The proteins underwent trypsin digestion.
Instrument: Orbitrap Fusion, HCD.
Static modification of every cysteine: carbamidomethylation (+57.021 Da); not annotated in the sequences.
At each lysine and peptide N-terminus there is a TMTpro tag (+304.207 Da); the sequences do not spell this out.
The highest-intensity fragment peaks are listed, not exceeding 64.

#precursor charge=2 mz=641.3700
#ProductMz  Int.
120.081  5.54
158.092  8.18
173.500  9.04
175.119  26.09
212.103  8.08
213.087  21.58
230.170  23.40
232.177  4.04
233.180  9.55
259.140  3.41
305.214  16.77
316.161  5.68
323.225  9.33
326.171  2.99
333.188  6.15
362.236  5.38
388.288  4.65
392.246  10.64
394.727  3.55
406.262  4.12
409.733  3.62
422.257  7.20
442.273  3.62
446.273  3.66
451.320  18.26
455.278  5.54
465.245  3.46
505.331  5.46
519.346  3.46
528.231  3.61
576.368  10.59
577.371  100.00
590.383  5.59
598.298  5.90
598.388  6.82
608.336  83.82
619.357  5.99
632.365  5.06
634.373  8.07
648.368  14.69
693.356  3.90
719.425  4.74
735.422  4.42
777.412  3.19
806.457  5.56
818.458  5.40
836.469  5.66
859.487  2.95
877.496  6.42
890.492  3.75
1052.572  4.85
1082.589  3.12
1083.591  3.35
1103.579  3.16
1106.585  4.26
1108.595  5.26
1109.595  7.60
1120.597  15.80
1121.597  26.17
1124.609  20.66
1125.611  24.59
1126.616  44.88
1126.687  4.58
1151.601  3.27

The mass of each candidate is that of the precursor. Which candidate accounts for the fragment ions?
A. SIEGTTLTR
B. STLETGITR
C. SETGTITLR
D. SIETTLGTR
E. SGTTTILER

It is D, SIETTLGTR. Matched b and y ions per candidate: 7 for A, 6 for B, 3 for C, 11 for D and 3 for E.

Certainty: 99%
Peak annotations:
158.09 → y1-NH3
175.12 → y1
259.14 → y2-NH3
305.21 → tag ion
316.16 → y3-NH3
333.19 → y3
392.25 → b1
446.27 → y4
505.33 → b2
632.37 → precursor-H2O(2+)
634.37 → b3
648.37 → y6
735.42 → b4
777.41 → y7
818.46 → b5-H2O
836.47 → b5
890.49 → y8